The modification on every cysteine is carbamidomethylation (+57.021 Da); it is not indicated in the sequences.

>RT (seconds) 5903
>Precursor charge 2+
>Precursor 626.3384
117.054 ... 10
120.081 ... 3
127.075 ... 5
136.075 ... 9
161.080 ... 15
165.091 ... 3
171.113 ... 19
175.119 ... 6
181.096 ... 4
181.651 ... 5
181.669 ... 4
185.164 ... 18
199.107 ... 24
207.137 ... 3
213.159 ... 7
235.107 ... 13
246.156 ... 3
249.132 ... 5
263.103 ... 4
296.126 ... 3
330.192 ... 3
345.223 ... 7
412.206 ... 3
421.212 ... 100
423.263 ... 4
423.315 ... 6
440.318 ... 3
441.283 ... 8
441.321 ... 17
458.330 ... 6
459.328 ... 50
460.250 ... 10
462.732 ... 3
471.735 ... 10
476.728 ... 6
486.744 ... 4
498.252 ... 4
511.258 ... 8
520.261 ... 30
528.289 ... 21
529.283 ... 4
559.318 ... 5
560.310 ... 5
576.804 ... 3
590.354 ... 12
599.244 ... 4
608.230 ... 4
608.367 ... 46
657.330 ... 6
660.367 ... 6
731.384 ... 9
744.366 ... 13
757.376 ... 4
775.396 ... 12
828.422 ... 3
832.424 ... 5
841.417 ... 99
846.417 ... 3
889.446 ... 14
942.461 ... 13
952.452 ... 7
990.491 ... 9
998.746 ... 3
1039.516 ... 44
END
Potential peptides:
1) VLPTPSEPQQR	0.99
Modifications: none | Molecular formula: C54H90N16O18 | Error: +0.3 ppm | Share of listed intensity explained: 54% | Cleavages seen: 8 of 10 | Taxon: Mycobacterium tuberculosis | Measured neutral mass: 1250.662 Da | Residues the ladder does not order: P8-Q10
Fragment annotation:
  171.113 int(PT-CO)
  175.119 y1
  181.096 int(PT-H2O)
  185.164 a2
  199.107 int(PT)
  213.159 b2
  412.206 y7-H2O(2+)
  421.212 y7(2+)
  462.732 y8-H2O(2+)
  471.735 y8(2+)
  511.258 y4-NH3
  520.261 y9(2+)
  528.289 y4
  576.804 y10(2+)
  657.330 y5
  744.366 y6
  841.417 y7
  942.461 y8
  1039.516 y9
Another precursor seems to contribute: SGYQYASGDTADTVDVAR (3+), giving y2 246.156, y3 345.223, y4 460.250, y5 559.318, b5 599.244, y6 660.367, y7 775.396

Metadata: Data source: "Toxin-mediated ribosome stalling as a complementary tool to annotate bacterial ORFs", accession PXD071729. organism=Mycobacterium tuberculosis H37Rv. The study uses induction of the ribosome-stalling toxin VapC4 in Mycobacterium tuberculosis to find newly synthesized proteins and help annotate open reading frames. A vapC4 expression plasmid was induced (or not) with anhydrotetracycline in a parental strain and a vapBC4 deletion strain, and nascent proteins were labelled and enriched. Protein cleavage by trypsin. The instrument used was Orbitrap Eclipse.